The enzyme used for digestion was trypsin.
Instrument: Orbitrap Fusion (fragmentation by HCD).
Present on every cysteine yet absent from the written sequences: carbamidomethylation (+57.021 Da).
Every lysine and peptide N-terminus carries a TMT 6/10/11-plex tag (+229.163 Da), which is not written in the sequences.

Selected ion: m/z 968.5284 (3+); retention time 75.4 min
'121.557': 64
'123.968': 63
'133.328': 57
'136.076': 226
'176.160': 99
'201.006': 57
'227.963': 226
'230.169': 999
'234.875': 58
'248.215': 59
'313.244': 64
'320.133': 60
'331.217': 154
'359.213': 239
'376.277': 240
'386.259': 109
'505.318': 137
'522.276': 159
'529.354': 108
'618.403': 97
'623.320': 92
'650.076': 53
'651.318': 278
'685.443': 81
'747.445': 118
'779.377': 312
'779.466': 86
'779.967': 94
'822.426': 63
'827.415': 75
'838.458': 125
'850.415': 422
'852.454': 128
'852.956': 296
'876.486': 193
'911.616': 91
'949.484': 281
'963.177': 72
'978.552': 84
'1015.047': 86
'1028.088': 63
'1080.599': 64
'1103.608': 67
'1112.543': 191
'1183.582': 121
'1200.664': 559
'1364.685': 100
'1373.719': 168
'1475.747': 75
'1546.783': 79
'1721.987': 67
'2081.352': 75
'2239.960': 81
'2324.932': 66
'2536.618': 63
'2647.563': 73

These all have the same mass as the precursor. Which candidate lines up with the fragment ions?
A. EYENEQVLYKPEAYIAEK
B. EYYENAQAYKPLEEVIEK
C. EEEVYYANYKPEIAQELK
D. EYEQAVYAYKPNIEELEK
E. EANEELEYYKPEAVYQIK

The answer is D. The counts of b and y ions that match are 5 for A, 5 for B, 3 for C, 17 for D and 2 for E.

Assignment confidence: very strong
Labelled peaks: imm. Y = 136.076 | tag ion = 230.169 | a1 = 331.217 | b1 = 359.213 | y1 = 376.277 | y2 = 505.318 | b2 = 522.276 | y3 = 618.403 | a3 = 623.320 | b3 = 651.318 | y4 = 747.445 | b4 = 779.377 | y9^2+ = 779.466 | y9^2+ M+1 = 779.967 | b5 = 850.415 | b10^2+ = 852.454 | y5 = 876.486 | b6 = 949.484 | y7 = 1103.608 | b7 = 1112.543 | b8 = 1183.582 | y8 = 1200.664